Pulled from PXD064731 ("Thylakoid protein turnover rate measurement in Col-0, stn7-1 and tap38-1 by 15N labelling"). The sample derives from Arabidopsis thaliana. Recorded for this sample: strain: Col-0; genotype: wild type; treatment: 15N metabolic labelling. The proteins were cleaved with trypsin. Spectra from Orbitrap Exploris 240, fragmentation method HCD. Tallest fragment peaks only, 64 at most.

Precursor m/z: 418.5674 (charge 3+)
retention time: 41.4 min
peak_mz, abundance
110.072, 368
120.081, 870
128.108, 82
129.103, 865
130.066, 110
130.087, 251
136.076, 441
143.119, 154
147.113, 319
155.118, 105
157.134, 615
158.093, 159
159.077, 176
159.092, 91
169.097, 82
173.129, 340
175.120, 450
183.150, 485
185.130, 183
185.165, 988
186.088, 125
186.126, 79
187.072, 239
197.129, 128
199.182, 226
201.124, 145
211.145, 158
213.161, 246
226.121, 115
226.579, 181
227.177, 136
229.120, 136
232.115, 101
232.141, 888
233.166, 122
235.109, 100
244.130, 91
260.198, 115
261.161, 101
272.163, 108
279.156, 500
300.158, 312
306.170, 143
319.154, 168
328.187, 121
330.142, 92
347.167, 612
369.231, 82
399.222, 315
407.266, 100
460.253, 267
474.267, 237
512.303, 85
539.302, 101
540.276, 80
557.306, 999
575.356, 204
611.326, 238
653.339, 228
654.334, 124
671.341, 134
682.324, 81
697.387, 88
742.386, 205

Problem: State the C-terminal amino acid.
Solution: It is arginine (R).

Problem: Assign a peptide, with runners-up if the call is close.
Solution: VIN(deam)ALANPIDGR - secure, 99%

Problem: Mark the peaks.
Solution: 157.134 [internal AL-CO], 158.093 [y1-NH3], 159.077 [internal N(deam)A-CO], 175.120 [y1], 183.150 [internal PI-CO], 185.130 [internal AL], 185.165 [a2], 186.088 [internal AN], 187.072 [internal N(deam)A], 201.124 [internal IN(deam)-CO], 211.145 [internal PI], 213.161 [b2], 229.120 [internal IN(deam)], 232.141 [y2], 279.156 [y5++], 300.158 [internal IN(deam)A], 328.187 [b3], 330.142 [y3-NH3], 347.167 [y3], 399.222 [b4], 460.253 [y4], 512.303 [b5], 539.302 [y5-H2O], 540.276 [y5-NH3], 557.306 [y5], 653.339 [y6-H2O], 671.341 [y6], 697.387 [b7], 742.386 [y7]

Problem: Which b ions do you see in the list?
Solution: b2, b3, b4, b5 and b7.

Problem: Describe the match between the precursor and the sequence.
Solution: A theoretical m/z of 418.5665 puts the error at +2.2 ppm.